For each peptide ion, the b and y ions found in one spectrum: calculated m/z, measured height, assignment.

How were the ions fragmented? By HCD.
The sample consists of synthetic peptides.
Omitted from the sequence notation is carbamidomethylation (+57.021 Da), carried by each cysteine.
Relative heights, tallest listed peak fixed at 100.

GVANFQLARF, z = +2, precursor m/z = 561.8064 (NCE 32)
157.097 59 b2
166.086 5 y1
228.134 19 b3
322.187 23 y2
342.177 6 b4
391.221 6 y6²⁺
393.224 43 y3
489.246 10 b5
506.309 72 y4
634.367 97 y5
730.388 4 b7
781.436 88 y6
801.425 6 b8
895.478 77 y7
966.516 100 y8

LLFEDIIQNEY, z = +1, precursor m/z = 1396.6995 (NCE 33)
227.175 25 b2
374.244 13 b3
425.167 6 y3
503.286 11 b4
553.225 7 y4
618.313 100 b5
666.309 3 y5
731.397 57 b6
844.482 8 b7
1086.583 2 b9
1215.626 2 b10

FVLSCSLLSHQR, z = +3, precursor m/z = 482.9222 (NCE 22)
247.144 19 b2
360.228 1 b3
500.753 5 y8²⁺
527.268 3 y4
544.269 20 y9²⁺
600.811 100 y10²⁺
640.353 2 y5
650.346 7 y11²⁺

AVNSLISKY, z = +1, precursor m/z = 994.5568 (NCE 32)
171.113 22 b2
182.081 3 y1
285.156 42 b3
310.176 25 y2
372.188 100 b4
397.208 50 y3
485.272 57 b5
510.292 34 y4
598.356 19 b6
623.376 9 y5
685.388 5 b7
710.408 8 y6
813.483 2 b8
824.451 8 y7

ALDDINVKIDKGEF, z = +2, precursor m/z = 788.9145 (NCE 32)
166.086 21 y1
185.128 76 b2
295.129 4 y2
300.155 29 b3
352.150 4 y3
415.182 100 b4
480.245 26 y4
525.285 10 y9²⁺
528.266 17 b5
581.827 13 y10²⁺
595.272 30 y5
639.340 17 y11²⁺
641.854 8 b12²⁺
642.309 11 b6
696.854 24 y12²⁺
706.375 19 b13²⁺
708.356 32 y6
741.378 20 b7
753.396 13 y13²⁺
836.451 67 y7
935.520 24 y8
982.557 10 b9
1049.563 47 y9
1097.584 14 b10
1162.647 15 y10
1277.674 9 y11
1392.701 21 y12

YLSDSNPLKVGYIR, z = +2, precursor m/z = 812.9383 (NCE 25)
175.119 26 y1
277.155 28 b2
288.203 5 y2
364.187 7 b3
451.266 6 y3
473.298 7 y8²⁺
479.214 11 b4
508.288 57 y4
530.319 4 y9²⁺
566.246 6 b5
573.835 46 y10²⁺
607.356 41 y5
631.349 12 y11²⁺
674.865 100 y12²⁺
680.289 11 b6
731.407 26 y13²⁺
735.451 16 y6
848.535 7 y7
945.588 83 y8
1018.520 9 b9
1059.631 17 y9
1117.589 20 b10
1146.663 18 y10
1174.610 3 b11
1261.690 6 y11
1348.722 35 y12
1450.758 8 b13

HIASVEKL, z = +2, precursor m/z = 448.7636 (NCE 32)
132.102 25 y1
251.150 100 b2
260.197 53 y2
322.187 28 b3
389.239 17 y3
409.219 30 b4
508.288 25 b5
637.330 64 b6
646.377 32 y6

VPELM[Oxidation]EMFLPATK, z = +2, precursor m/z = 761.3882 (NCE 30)
147.113 7 y1
197.128 11 b2
248.160 12 y2
326.171 16 b3
416.250 66 y4
439.255 6 b4
529.334 11 y5
542.264 3 y9²⁺
586.291 4 b5
676.403 9 y6
711.854 100 y12²⁺
715.333 4 b6
807.443 9 y7
846.374 5 b7
936.486 14 y8
993.442 5 b8
1083.521 14 y9
1106.526 15 b9
1196.605 11 y10
1325.648 11 y11

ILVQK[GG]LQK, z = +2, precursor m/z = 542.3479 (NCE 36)
147.113 23 y1
227.175 72 b2
275.171 13 y2
326.244 5 b3
388.255 21 y3
429.264 6 y6²⁺
630.393 45 y4
696.440 6 b5
758.452 46 y5
857.520 100 y6
970.604 29 y7

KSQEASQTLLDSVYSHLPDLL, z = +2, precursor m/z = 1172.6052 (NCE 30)
344.193 10 b3
457.266 50 y4
473.235 10 b4
544.273 10 b5
570.350 20 y5
631.305 5 b6
707.409 10 y6
759.363 10 b7
794.441 10 y7
860.411 10 b8
887.934 40 b16²⁺
944.476 100 b17²⁺
957.504 10 y8
973.495 15 b9
1050.516 30 b19²⁺
1086.579 15 b10
1107.058 35 b20²⁺
1108.558 10 y20²⁺
1143.604 15 y10
1201.606 15 b11
1258.631 5 y11
1371.715 5 y12